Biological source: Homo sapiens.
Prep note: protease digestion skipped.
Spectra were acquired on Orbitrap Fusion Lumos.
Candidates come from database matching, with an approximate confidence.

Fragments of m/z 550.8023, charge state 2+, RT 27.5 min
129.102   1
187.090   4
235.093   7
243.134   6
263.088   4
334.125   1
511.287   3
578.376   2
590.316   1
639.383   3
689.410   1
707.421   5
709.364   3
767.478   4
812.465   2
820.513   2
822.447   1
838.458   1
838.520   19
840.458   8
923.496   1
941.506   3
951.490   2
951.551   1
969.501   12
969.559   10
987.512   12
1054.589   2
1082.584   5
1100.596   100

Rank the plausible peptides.
* MMAKKHLEI - 0.99

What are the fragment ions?
235.093	a2
243.134	y2-H2O
263.088	b2
334.125	b3
511.287	y4
590.316	b5
639.383	y5
709.364	b6-H2O
767.478	y6
812.465	a7
822.447	b7-H2O
838.520	y7
840.458	b7
941.506	a8
951.490	b8-H2O
951.551	y8-H2O
969.501	b8
969.559	y8
1100.596	precursor

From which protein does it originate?
Heat shock protein HSP 90-beta (HSP90AB1, P08238), residues 620 to 628 (shared; other genes: 1).

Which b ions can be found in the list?
b2, b3, b5, b7 and b8.

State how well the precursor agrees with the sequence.
The theoretical m/z is 550.8014, which gives an error of +1.7 ppm.

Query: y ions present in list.
y4, y5, y6, y7 and y8.